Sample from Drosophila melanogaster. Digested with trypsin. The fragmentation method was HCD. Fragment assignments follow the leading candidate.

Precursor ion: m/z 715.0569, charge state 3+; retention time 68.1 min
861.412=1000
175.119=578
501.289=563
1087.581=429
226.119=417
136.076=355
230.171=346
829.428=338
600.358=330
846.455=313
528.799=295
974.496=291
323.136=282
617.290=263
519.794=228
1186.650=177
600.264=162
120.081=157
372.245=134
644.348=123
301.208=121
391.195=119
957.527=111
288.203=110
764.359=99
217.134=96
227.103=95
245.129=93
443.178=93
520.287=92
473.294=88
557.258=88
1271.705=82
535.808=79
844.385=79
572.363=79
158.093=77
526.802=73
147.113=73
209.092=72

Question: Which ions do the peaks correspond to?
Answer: 175.119 (y1), 391.195 (y3), 617.290 (y5), 764.359 (y6), 861.412 (y7), 974.496 (y8), 1087.581 (y9), 1186.650 (y10), 600.264 (b6), 957.527 (b7), 528.799 (b8++), 158.093 (y1-NH3), 844.385 (y7-NH3), 519.794 (b8-H2O++), 520.287 (b8-NH3++), 209.092 (int. PE-H2O), 217.134 (int. PF-CO), 227.103 (int. PE), 245.129 (int. PF), 443.178 (int. PETD), 120.081 (imm(F)), 230.171 (whole tag)

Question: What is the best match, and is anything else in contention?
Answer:
#1 AAEVDNK(+229.16)VILPFPETDR (confidence 0.99)

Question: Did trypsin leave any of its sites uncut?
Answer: missed=1; after K7.

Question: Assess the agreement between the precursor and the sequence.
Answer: Calculated m/z 715.0581 implies an error of -1.6 ppm.

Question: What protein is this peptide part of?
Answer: RH49330p (Sccpdh2, Q9VG81), residues 233 to 249.